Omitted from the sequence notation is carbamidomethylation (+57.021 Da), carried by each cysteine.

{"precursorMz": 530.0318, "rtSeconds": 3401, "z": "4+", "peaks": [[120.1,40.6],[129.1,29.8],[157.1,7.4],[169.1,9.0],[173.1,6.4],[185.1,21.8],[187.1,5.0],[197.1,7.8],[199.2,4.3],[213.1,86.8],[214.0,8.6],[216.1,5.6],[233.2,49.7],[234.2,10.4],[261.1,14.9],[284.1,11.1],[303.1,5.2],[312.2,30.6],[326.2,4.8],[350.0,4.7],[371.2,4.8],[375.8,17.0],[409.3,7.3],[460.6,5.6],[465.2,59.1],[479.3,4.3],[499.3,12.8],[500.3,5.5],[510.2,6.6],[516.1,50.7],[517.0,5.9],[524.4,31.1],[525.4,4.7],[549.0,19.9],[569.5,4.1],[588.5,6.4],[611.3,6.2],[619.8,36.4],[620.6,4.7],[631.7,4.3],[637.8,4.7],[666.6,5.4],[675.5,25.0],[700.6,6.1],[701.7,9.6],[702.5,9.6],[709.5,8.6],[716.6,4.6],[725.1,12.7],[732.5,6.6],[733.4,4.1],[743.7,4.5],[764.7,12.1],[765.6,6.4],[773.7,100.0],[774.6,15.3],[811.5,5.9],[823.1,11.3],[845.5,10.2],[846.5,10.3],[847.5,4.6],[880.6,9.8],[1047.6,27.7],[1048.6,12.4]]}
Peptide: IFPDVPVSSKPAEVRM(+15.99)GSGK - 99%
Chemical formula: C93H153N25O29S
Monoisotopic mass: 2116.0987 Da
Explained intensity: 52%
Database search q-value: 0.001
Measured neutral mass: 2116.098 Da
Identified fragments: 773.7 -> y15^2 | 516.1 -> y15^3 | 233.2 -> a2 | 120.1 -> Imm-F | 619.8 -> b12^2 or y18^3 | 524.4 -> y10^2 | 129.1 -> y1-18 | 1047.6 -> y10 | 675.5 -> y13^2 or b13-18^2 | 549.0 -> y16^3 | 375.8 -> y7^2 | 261.1 -> b2 | 725.1 -> y14^2 or b14-18^2 | 1048.6 -> y10 isotope | 823.1 -> y16^2 | 880.6 -> y17^2 | 732.5 -> y7-18 | 588.5 -> y11^2 | 187.1 -> y2-17 | 631.7 -> y12^2

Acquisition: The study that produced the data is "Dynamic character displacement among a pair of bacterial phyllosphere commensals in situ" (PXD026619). Species in the dataset: Rhizobium sp. Leaf68 and Sphingomonas sp. Leaf257. The proteins had been digested by trypsin. Fragmentation was carried out by HCD, with Orbitrap Fusion as the instrument. MS2 resolution: low (0.5 m/z tolerance).